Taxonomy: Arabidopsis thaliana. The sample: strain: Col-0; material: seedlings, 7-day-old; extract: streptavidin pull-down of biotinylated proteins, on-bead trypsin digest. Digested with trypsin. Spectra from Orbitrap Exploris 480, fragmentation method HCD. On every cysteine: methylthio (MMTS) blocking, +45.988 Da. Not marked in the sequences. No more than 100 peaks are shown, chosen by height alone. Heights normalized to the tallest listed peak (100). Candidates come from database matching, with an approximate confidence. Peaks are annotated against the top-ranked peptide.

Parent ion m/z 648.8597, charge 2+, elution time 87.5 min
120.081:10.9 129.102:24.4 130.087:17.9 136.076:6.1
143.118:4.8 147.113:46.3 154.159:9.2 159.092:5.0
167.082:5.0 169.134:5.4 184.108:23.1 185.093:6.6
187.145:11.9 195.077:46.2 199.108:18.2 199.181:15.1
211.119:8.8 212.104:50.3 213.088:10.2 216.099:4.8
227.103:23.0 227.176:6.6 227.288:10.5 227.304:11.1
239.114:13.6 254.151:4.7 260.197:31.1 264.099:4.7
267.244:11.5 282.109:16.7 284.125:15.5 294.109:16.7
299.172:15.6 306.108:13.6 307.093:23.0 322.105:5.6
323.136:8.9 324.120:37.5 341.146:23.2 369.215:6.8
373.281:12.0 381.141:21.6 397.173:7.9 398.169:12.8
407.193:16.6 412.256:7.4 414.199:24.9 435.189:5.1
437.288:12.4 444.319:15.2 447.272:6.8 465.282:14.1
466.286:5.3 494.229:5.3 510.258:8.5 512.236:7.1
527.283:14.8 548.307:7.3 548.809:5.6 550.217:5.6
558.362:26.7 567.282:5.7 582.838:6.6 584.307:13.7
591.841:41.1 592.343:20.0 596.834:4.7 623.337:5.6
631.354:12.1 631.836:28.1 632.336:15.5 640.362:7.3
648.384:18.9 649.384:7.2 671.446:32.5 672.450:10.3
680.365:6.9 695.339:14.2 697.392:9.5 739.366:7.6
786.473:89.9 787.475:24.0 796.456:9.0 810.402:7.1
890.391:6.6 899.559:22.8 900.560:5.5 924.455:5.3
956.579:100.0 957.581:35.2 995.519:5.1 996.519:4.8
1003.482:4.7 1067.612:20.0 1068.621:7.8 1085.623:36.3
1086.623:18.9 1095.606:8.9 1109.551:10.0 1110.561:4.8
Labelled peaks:
147.113,y1 +K
260.197,y2 +I
373.281,y3 +L
444.319,y4 +A
558.362,y5 +N
671.446,y6 +I
786.473,y7 +D
899.559,y8 +I
956.579,y9 +G
1085.623,y10 +E
591.841,y11(2+) +P
212.104,b2 +NP
341.146,b3 +E
398.169,b4 +G
739.366,b7 +IDI
129.102,y1-18
130.087,y1-17
1067.612,y10-18
582.838,y11-18(2+)
195.077,b2-17
323.136,b3-18
324.120,b3-17
381.141,b4-17
494.229,b5-17
184.108,a2
199.108,int(PE-28)
199.181,int(LI-28)
227.103,int(PE)
227.176,int(LI)
284.125,int(PEG)
299.172,int(INA)
412.256,int(INAL)
414.199,int(DINA)
512.236,int(PEGID)
592.343,y11(2+) 13C
672.450,y6 13C
787.475,y7 13C
900.560,y8 13C
957.581,y9 13C
1068.621,y10-18 13C
1086.623,y10 13C
Proposed sequence: NPEGIDINALIK
ID confidence: confident
Other contenders: none
Modified residues: none
Formula: C57H97N15O19
Calculated monoisotopic mass: 1295.7085 Da
Intensity explained: 65%
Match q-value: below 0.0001
Measured neutral mass: 1295.705 Da